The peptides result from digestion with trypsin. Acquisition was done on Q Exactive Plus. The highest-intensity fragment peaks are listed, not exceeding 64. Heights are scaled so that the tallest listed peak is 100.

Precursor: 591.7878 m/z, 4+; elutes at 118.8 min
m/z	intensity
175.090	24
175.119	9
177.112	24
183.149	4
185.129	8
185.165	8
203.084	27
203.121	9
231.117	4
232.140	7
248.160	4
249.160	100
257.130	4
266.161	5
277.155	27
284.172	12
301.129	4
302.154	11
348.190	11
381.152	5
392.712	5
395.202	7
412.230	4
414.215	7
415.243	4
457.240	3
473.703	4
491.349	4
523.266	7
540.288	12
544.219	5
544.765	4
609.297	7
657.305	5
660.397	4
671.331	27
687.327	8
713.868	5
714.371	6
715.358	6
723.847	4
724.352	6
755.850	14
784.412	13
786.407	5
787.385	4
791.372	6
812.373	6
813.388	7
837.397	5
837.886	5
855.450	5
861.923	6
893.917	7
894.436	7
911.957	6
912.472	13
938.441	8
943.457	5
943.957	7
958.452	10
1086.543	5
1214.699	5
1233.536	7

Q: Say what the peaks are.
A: y2 284.172; y3 412.230; y4 540.288; y5 671.331; y6 784.412; y6++ 392.712; y7 855.450; y8 912.472; y13++ 687.327; y14++ 755.850; y16++ 893.917; y17++ 943.457; b2 277.155; b3 348.190; y2-H2O 266.161; y3-NH3 395.202; y4-NH3 523.266; y14-CH4SO++ 723.847; y16-CH4SO++ 861.923; a2 249.160; AM-CO internal 175.090; LA internal 185.129; AM internal 203.084; MV-CO internal 203.121; MV internal 231.117; YH internal 301.129; AMV internal 302.154; HAGD internal 381.152; LYH internal 414.215; y14-CH4SO++ M+1 724.352; y17++ M+1 943.957

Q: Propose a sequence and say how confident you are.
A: YLAMVLYHAGDM(ox)AGAIMQQHK
Certainty: confident